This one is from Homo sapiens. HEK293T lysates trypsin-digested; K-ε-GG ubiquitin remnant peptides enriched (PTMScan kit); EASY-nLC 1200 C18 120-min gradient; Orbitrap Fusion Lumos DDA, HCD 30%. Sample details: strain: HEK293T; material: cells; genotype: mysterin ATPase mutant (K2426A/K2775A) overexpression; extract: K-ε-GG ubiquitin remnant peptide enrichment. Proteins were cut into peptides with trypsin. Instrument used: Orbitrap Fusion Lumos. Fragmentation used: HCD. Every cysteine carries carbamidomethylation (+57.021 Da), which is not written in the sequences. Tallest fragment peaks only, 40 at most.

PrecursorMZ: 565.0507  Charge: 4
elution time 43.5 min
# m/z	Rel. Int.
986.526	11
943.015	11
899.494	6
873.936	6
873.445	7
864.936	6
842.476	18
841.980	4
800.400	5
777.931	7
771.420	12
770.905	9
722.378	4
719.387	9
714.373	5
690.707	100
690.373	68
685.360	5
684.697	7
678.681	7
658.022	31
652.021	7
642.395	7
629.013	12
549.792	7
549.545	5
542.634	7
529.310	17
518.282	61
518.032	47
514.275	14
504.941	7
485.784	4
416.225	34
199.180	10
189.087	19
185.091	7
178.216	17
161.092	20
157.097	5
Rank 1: TSPSSDKVQK[GG]DKAELISGPR
Estimated confidence: low
Close rivals: TSPSSDK[GG]VQKDKAELISGPR (very low); TSPSSDKVQKDK[GG]AELISGPR (very low)
Source protein: Vitamin K-dependent gamma-carboxylase (GGCX, P38435) | Location: 10-29 | Precursor neutral mass: 2256.174 Da
Peaks accounted for (first sequence):
416.225  y4
529.310  y5 +I
642.395  y6 +L
842.476  y8 +AE
485.784  y9^2 +K
777.931  y13^2
841.980  y14^2 +K
899.494  y15^2 +D
943.015  y16^2 +S
629.013  y16^3
986.526  y17^2 +S
658.022  y17^3
690.373  y18^3 +P
518.032  y18^4
719.387  y19^3 +S
189.087  b2 +TS
864.936  b15^2
161.092  a2
157.097  internal SP-CO
185.091  internal SP
518.282  y18^4 iso1
690.707  y18^3 iso1